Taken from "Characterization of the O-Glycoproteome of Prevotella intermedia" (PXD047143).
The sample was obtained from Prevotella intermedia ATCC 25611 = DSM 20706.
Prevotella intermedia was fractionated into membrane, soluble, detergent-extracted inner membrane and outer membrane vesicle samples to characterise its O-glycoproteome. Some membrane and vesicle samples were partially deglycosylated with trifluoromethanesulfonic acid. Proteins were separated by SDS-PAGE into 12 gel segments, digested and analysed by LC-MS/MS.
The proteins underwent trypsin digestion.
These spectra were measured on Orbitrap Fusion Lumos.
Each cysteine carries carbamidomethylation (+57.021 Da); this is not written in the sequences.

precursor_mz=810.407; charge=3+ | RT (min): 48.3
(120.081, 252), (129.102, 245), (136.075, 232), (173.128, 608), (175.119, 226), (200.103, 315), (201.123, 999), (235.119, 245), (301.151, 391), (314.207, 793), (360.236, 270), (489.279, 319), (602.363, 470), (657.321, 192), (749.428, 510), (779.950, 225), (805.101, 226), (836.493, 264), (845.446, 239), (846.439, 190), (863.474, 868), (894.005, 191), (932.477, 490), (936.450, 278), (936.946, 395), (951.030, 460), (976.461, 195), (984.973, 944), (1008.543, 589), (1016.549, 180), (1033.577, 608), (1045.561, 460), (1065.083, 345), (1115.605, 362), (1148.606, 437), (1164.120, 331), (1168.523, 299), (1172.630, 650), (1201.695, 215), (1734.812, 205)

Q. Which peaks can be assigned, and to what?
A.
  120.081 F immonium
  173.128 a2
  175.119 y1
  201.123 b2
  235.119 internal PH
  314.207 b3
  360.236 y3
  489.279 y4
  602.363 y5
  749.428 y6
  846.439 y7-NH3
  863.474 y7
  936.450 y16++
  936.946 y16++ isotope
  976.461 y17-NH3++
  984.973 y17++
  1016.549 y9-NH3
  1033.577 y9
  1148.606 y10
  1168.523 b10
  1734.812 y15

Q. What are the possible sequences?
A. SLLFPHDDENLDGLNFLEGKR, very strong